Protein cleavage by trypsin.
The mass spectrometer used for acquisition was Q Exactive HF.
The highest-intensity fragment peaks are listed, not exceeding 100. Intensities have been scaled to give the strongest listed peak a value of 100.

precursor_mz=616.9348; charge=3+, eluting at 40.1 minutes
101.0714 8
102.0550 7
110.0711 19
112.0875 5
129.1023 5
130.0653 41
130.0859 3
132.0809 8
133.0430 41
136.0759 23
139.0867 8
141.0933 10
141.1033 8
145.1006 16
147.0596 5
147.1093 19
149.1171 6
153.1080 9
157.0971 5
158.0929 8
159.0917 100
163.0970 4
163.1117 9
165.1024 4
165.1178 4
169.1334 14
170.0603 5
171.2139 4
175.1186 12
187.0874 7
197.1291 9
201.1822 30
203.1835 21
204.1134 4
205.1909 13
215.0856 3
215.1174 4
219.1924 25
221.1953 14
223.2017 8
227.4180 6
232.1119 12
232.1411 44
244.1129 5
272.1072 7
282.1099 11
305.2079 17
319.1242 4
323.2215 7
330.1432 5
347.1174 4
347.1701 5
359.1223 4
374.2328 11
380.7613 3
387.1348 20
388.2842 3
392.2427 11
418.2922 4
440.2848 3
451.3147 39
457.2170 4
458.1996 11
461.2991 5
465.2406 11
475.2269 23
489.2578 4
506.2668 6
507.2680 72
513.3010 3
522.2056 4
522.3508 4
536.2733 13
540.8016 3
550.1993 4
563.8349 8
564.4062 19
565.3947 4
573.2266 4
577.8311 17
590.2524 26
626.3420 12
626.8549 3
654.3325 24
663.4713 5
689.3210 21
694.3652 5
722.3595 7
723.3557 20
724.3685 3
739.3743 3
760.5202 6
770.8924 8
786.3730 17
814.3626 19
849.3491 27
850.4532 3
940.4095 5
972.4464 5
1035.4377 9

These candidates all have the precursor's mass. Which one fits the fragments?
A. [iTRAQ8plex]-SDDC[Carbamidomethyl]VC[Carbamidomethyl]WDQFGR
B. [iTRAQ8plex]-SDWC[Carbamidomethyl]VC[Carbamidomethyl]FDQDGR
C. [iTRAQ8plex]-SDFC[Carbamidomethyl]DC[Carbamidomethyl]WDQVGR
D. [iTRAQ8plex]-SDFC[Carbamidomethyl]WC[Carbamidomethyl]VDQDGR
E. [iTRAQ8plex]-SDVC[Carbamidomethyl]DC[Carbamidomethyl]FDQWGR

The answer is D. Matched b and y ions: 4 for A, 7 for B, 7 for C, 12 for D and 4 for E.

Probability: 0.99
Marked peaks:
- 101.0714: imm(Q)
- 112.0875: imm(R-NH3)
- 133.0430: imm(C(cam))
- 158.0929: y(1)-NH3
- 159.0917: imm(W)
- 175.1186: y(1)
- 215.1174: y(2)-NH3
- 232.1411: y(2)
- 330.1432: y(3)-NH3
- 347.1701: y(3)
- 359.1223: int(DQD)
- 392.2427: b(1)
- 457.2170: y(4)-H2O
- 458.1996: y(4)-NH3
- 475.2269: y(4)
- 489.2578: b(2)-H2O
- 507.2680: b(2)
- 573.2266: y(5)-NH3
- 590.2524: y(5)
- 626.3420: a(3)
- 654.3325: b(3)
- 689.3210: y(6)
- 786.3730: a(4)
- 814.3626: b(4)
- 849.3491: y(7)
- 1035.4377: y(8)